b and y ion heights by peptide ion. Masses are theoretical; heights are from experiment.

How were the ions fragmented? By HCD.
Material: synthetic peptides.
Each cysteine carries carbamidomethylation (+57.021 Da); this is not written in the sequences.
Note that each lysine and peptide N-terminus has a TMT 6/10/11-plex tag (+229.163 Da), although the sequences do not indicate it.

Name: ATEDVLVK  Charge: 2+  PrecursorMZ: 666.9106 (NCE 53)
mz[301.207]=21 (b(1))
mz[376.276]=20 (y(1))
mz[402.255]=11 (b(2))
mz[475.344]=8 (y(2))
mz[531.298]=13 (b(3))
mz[588.428]=4 (y(3))
mz[646.325]=100 (b(4))
mz[687.497]=1 (y(4))
mz[745.393]=8 (b(5))
mz[858.477]=2 (b(6))

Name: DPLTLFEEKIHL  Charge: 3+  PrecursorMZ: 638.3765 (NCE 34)
mz[269.161]=66 (y(2))
mz[345.197]=35 (b(1))
mz[370.255]=8 (y(4)²⁺)
mz[382.245]=11 (y(3))
mz[555.334]=7 (b(3))
mz[572.832]=11 (y(7)²⁺)
mz[656.382]=41 (b(4))
mz[766.442]=100 (b(9)²⁺)
mz[769.466]=46 (b(5))
mz[784.966]=9 (y(11)²⁺)
mz[822.984]=77 (b(10)²⁺)
mz[868.545]=11 (y(5))
mz[916.534]=11 (b(6))
mz[997.588]=12 (y(6))
mz[1144.656]=12 (y(7))

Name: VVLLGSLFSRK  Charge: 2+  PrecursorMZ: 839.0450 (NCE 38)
mz[329.239]=100 (b(1))
mz[376.276]=40 (y(1))
mz[428.307]=83 (b(2))
mz[483.800]=1 (y(6)²⁺)
mz[512.311]=2 (y(7)²⁺)
mz[532.377]=3 (y(2))
mz[541.391]=61 (b(3))
mz[568.853]=3 (y(8)²⁺)
mz[619.409]=4 (y(3))
mz[625.395]=4 (y(9)²⁺)
mz[651.411]=6 (b(10)²⁺)
mz[654.475]=27 (b(4))
mz[674.929]=7 (y(10)²⁺)
mz[711.497]=10 (b(5))
mz[766.477]=6 (y(4))
mz[798.529]=8 (b(6))
mz[879.561]=6 (y(5))
mz[911.613]=5 (b(7))
mz[966.593]=8 (y(6))
mz[1023.615]=42 (y(7))
mz[1058.681]=3 (b(8))
mz[1136.699]=34 (y(8))
mz[1249.783]=37 (y(9))
mz[1301.814]=4 (b(10))
mz[1348.851]=43 (y(10))

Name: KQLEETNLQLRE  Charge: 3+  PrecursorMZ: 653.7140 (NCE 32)
mz[148.060]=6 (y(1))
mz[294.218]=22 (b(1)²⁺)
mz[304.162]=6 (y(2))
mz[358.247]=40 (b(2)²⁺)
mz[414.789]=32 (b(3)²⁺)
mz[417.246]=10 (y(3))
mz[479.310]=50 (b(4)²⁺)
mz[543.832]=46 (b(5)²⁺)
mz[545.304]=10 (y(4))
mz[587.428]=6 (b(1))
mz[594.355]=28 (b(6)²⁺)
mz[651.377]=100 (b(7)²⁺)
mz[658.388]=12 (y(5))
mz[707.919]=38 (b(8)²⁺)
mz[715.487]=2 (b(2))
mz[771.948]=32 (b(9)²⁺)
mz[772.431]=38 (y(6))
mz[828.490]=8 (b(10)²⁺)
mz[873.479]=22 (y(7))
mz[1002.521]=18 (y(8))
mz[1131.564]=14 (y(9))
mz[1244.648]=6 (y(10))
mz[1372.707]=6 (y(11))

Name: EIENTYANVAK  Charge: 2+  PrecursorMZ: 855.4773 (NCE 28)
mz[359.213]=90 (b(1))
mz[376.276]=92 (y(1))
mz[447.313]=100 (y(2))
mz[472.297]=56 (b(2))
mz[546.381]=32 (y(3))
mz[601.339]=68 (b(3))
mz[660.424]=56 (y(4))
mz[715.382]=41 (b(4))
mz[731.461]=60 (y(5))
mz[816.430]=59 (b(5))
mz[894.525]=56 (y(6))
mz[979.493]=45 (b(6))
mz[995.572]=33 (y(7))
mz[1050.531]=34 (b(7))
mz[1109.615]=55 (y(8))
mz[1164.573]=35 (b(8))
mz[1238.658]=51 (y(9))
mz[1263.642]=41 (b(9))
mz[1334.679]=32 (b(10))
mz[1351.742]=39 (y(10))